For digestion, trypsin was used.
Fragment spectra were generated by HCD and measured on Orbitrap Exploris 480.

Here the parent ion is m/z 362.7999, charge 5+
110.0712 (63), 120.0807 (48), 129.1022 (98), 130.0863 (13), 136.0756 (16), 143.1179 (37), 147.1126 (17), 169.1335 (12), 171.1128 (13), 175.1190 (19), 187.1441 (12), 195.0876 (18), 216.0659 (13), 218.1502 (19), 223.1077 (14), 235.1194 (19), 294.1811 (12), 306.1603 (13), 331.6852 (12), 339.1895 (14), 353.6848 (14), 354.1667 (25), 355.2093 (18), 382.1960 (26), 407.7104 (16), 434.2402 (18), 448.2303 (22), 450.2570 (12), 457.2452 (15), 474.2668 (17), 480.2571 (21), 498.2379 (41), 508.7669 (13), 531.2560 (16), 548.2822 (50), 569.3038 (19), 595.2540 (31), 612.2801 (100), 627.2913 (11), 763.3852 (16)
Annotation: no ion series assigned
Rank 1: no reliable match
Measured neutral mass: 1808.963 Da